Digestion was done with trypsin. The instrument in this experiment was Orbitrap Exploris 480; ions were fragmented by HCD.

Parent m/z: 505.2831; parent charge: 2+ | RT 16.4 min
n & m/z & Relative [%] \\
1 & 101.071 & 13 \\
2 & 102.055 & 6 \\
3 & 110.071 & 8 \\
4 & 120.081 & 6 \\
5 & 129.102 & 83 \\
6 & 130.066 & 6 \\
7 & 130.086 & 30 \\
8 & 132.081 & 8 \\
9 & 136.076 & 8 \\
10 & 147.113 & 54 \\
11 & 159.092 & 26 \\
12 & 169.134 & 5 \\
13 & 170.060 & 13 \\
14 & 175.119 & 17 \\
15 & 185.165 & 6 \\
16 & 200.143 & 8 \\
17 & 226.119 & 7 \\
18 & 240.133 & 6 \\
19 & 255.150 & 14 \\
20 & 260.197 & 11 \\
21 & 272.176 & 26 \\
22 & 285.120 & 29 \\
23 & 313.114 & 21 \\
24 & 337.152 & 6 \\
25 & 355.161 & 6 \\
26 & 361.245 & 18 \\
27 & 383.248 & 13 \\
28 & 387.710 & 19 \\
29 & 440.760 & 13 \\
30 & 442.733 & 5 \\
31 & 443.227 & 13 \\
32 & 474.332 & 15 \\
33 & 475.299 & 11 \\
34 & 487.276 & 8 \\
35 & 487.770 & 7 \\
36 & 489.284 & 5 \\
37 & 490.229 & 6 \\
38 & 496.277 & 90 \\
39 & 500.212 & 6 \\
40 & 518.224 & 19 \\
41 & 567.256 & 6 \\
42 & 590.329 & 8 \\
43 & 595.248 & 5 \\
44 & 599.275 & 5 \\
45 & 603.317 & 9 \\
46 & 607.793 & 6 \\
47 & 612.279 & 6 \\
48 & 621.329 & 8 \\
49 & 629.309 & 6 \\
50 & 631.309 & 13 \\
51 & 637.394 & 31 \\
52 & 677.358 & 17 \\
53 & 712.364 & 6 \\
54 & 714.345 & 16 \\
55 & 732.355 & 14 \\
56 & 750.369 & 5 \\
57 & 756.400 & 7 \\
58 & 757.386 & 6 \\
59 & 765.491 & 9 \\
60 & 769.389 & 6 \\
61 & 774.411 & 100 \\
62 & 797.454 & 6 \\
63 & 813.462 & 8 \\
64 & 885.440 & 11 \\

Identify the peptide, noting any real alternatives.
EDKYITIK - 99%

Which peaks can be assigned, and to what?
{"102.055": "a1", "129.102": "y1-H2O", "130.086": "y1-NH3", "136.076": "Imm-Y", "147.113": "y1", "260.197": "y2", "355.161": "b3-H2O", "361.245": "y3", "383.248": "y6++", "440.760": "y7++", "474.332": "y4", "496.277": "precursor-H2O++", "518.224": "b4-H2O", "631.309": "b5-H2O", "637.394": "y5", "732.355": "b6-H2O", "750.369": "b6", "765.491": "y6"}

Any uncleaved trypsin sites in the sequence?
1 missed, following K3.

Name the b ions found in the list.
b6.